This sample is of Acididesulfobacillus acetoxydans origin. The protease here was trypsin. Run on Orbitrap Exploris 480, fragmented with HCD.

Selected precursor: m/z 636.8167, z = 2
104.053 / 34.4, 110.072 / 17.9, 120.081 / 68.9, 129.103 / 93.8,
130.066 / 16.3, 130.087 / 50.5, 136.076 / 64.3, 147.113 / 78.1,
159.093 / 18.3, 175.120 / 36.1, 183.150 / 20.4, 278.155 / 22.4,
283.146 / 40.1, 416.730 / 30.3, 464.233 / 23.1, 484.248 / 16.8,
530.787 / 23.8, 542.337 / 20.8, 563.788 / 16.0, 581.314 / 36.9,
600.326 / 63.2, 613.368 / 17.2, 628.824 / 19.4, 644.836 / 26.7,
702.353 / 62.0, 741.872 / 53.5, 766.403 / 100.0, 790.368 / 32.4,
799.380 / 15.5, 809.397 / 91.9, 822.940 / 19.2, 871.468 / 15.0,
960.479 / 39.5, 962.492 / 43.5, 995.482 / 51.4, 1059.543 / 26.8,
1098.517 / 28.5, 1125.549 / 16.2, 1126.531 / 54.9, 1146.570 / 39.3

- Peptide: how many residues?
  The peptide has 10 residues.

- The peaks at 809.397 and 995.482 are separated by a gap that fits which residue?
  gap=186.085; residue=tryptophan (W); residue mass=186.079

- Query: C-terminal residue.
  Lysine, written K.

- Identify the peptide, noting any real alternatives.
  FYGLRGDWMK
Estimated confidence: 99%

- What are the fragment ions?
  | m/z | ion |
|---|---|
| 129.103 | y1-18 |
| 809.397 | b7 |
| 147.113 | y1 |
| 120.081 | imm(F) |
| 136.076 | imm(Y) |
| 1126.531 | b9 |
| 995.482 | b8 |
| 130.087 | y1-17 |
| 962.492 | y8 |
| 283.146 | a2 |
| 104.053 | imm(M) |
| 1098.517 | a9 |
| 464.233 | y3 |
| 278.155 | y2 |
| 159.093 | imm(W) |
| 1125.549 | y9 |

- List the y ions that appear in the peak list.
  y1, y2, y3, y8 and y9.

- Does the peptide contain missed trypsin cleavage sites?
  Uncut after R5; total 1.

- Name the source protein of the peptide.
  UDP-N-acetylmuramoyl-tripeptide--D-alanyl-D-alanine ligase (murF, A0A8S0WHS8), residues 251 to 260.